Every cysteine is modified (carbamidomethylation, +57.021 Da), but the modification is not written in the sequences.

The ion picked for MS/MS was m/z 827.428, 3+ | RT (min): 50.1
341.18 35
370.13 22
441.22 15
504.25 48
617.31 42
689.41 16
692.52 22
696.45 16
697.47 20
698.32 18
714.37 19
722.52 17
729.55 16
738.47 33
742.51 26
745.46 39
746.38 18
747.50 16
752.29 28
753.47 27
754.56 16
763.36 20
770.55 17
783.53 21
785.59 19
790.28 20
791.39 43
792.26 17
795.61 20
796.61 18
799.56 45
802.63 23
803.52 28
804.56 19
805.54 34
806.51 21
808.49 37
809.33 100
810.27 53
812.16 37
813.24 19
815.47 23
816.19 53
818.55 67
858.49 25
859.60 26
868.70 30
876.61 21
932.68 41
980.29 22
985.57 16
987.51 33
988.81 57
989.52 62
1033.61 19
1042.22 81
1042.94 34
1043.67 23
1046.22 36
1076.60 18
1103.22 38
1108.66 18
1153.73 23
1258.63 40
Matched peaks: 504.25 y4, 617.31 y5, 745.46 y6, 858.49 y7, 987.51 y8, 805.54 b7, 876.61 b8, 1076.60 b10, 812.16 b15^2+, 868.70 b16^2+, 932.68 b17^2+, 988.81 b18^2+, 1046.22 b19^2+, 1103.22 b20^2+, 1153.73 b21^2+, 738.47 b14-H2O^2+, 859.60 b16-H2O^2+, 746.38 y6 isotope, 806.51 b7 isotope
First choice: HNLNNVIASLGCTVELQINNTR
Confidence: 98%
Could also be: none in contention
Elemental formula: C103H174N34O35S; Cleavages seen: 11 of 21; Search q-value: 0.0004

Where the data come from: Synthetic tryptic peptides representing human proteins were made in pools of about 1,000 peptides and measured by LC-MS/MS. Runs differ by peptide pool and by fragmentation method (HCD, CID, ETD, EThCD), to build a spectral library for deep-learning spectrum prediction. MS instrument: Orbitrap Fusion ETD | fragmentation: CID. Low-resolution MS/MS; allow 0.5 m/z on fragment masses. Origin: chemical peptide synthesis.